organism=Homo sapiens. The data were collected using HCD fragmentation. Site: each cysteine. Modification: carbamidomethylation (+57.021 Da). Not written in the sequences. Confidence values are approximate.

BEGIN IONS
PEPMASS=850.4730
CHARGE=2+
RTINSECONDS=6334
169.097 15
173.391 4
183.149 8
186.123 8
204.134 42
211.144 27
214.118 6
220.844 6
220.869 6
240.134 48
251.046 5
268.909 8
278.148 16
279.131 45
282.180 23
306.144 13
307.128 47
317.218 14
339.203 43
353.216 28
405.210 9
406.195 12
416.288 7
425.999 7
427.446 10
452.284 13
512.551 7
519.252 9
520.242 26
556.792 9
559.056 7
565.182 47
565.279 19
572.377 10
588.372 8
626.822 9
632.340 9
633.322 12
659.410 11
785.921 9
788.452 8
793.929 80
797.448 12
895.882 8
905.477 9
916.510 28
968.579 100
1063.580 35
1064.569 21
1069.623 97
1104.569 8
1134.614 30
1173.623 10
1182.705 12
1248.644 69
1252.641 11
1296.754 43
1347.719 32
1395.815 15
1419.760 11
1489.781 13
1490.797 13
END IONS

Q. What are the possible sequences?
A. IPAAVNAFQEAASLLGK
Conf.: 99%

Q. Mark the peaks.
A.
y_2+: 204.134
y_3+: 317.218
y_6+: 588.372
y_7+: 659.410
y_8+: 788.452
y_9+: 916.510
y_10+: 1063.580
y_11+: 1134.614
y_12+: 1248.644
y_13+: 1347.719
y_15+: 1489.781
y_16++: 793.929
b_2+: 211.144
b_3+: 282.180
b_4+: 353.216
b_5+: 452.284
y_2-H2O+: 186.123
b_13-H2O+: 1252.641
a_2+: 183.149
internal-PAA: 240.134
internal-PAAV: 339.203
y_15+ isotope: 1490.797